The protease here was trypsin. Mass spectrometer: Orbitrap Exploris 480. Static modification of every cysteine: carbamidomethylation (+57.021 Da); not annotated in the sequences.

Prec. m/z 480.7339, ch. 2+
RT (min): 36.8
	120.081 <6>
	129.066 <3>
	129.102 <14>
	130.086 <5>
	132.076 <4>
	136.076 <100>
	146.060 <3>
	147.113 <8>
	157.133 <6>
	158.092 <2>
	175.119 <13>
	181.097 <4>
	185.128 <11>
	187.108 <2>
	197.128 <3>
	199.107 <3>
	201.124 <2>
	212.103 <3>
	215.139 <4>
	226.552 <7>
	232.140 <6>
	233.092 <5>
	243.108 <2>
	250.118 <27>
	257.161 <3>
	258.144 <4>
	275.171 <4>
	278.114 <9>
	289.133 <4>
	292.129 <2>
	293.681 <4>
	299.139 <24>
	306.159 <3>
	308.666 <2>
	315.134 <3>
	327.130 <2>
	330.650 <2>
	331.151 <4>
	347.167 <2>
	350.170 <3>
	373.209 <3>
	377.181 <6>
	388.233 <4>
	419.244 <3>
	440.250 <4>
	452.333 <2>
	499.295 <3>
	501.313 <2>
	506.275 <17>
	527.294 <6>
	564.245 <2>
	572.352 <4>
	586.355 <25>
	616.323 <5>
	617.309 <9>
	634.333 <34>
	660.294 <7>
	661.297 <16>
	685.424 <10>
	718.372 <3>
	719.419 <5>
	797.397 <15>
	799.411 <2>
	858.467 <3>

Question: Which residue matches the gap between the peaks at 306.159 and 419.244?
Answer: The separation is 113.085, consistent with leucine or isoleucine (L/I) at residue mass 113.084.

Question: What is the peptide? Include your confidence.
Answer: YYQSLMR, probability 99%

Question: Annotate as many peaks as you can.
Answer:
immonium Y	136.076
y5	634.333
a2	299.139
y4	506.275
y6	797.397
y1	175.119
y5-NH3	617.309
y5-H2O	616.323
y2-NH3	289.133
y2	306.159
y3	419.244
y5-H2O^2+	308.666
b2	327.130
y1-NH3	158.092
internal-SL	201.124
internal-YQ	292.129

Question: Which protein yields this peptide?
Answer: RND superfamily exporter (Ferpe_1943, H9UEP9), residues 131 to 137.

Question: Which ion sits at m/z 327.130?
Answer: For m/z 327.130, the assignment is b2: the first 2 residues (YY), charge 1+.